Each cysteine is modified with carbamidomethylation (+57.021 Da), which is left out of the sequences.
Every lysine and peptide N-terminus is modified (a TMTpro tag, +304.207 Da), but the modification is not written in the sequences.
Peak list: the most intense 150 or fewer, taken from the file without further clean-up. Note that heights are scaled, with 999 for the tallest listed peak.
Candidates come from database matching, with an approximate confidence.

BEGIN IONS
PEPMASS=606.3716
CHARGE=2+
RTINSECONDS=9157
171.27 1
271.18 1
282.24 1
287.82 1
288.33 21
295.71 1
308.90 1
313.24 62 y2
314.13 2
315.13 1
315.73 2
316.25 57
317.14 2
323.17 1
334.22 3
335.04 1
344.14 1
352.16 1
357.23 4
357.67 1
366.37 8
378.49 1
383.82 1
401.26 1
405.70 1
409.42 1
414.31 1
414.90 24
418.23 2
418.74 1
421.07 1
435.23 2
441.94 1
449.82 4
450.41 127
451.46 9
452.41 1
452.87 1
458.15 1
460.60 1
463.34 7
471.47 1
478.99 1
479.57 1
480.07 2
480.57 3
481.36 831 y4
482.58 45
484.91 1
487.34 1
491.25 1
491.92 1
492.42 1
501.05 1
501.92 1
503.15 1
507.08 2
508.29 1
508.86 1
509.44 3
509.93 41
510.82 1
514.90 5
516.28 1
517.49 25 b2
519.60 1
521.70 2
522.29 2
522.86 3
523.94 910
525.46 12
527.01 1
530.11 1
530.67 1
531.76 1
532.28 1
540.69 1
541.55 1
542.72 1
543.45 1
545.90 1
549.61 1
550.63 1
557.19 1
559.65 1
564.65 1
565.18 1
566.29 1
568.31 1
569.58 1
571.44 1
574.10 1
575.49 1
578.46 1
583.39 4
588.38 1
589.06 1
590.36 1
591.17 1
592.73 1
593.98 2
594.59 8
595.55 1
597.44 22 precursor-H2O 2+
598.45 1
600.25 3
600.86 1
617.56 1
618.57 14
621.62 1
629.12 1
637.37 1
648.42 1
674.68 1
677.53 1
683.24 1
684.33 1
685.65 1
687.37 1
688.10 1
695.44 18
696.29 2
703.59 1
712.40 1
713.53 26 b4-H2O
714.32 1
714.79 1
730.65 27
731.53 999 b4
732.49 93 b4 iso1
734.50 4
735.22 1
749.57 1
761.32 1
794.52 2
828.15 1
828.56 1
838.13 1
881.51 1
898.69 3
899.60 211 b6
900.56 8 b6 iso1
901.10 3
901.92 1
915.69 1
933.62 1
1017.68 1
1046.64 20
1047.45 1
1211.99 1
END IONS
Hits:
- LVTIPAFF - 0.99
Modifications: only the fixed ones
Molecular formula: C55[13C]7H95N9[15N]2O13
Precursor mass error: +0.0 ppm
Explained intensity: 60%
Bonds covered: 3 of 7
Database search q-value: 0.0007
Protein match: Short-wave-sensitive opsin 1 (Opn1sw, P51491)
Protein positions: 282-289
Protein's organism: Mus musculus
Observed mass: 1210.729 Da
Termini: one end was not made by the enzyme
Order taken from the database: L1-V2, T3-I4, P5-A6

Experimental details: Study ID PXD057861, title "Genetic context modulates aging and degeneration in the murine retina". The sample was sourced from Mus musculus. Proteomics part of a multi-omics study of retinal aging across nine genetically diverse mouse strains (C57BL/6J, 129S1/SvImJ, NZO/HlLtJ, WSB/EiJ, CAST/EiJ, PWK/PhJ, NOD/ShiLtJ, A/J, BALB/cJ) at 4, 12 and 18+ months in both sexes. Retinal samples were randomized into TMTpro 16-plex multiplexes with a pooled carrier channel, so each run mixes strains and ages. The peptides come from proteins digested with trypsin. Recorded with CID fragmentation (instrument: Orbitrap Eclipse). Low-resolution MS/MS; allow 0.5 m/z on fragment masses.